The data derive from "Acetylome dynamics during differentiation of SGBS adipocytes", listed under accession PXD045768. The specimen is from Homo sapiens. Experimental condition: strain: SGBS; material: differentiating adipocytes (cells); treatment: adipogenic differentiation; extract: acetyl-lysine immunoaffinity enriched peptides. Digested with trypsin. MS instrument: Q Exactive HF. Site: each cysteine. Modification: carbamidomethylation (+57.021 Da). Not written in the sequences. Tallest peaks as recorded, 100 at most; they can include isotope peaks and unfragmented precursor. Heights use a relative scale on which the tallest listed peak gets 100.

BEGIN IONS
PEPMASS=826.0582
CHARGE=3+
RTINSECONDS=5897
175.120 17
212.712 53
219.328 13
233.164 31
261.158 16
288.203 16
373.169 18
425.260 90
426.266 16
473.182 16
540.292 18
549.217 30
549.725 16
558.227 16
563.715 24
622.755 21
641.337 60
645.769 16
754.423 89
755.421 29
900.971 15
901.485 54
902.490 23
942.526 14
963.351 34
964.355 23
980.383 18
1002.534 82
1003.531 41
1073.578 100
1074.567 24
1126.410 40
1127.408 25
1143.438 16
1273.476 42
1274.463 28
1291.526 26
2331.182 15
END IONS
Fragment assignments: 1073.578 y9, 425.260 y3, 754.423 y6, 1002.534 y8, 641.337 y5, 901.485 y7, 1273.476 b10-NH3, 1003.531 y8 13C, 1126.410 b9-NH3, 963.351 b8-NH3, 755.421 y6 13C, 1127.408 b9-NH3 13C, 563.715 b9-NH3++, 964.355 b8-NH3 13C, 902.490 y7 13C, 540.292 y4, 980.383 b8, 175.120 y1, 288.203 y2, 1143.438 b9, 473.182 int GYDH, 645.769 b10++, 426.266 y3 13C
Candidate sequences:
  QEGYDHSYYFIATFITDHIR | 0.99
Molecular formula: C115H158N28O34 | Share of listed intensity explained: 73% | Protein match: S-formylglutathione hydrolase (ESD, P10768) | Position in protein: 255-274 | Organism: Homo sapiens | Neutral mass: 2475.153 Da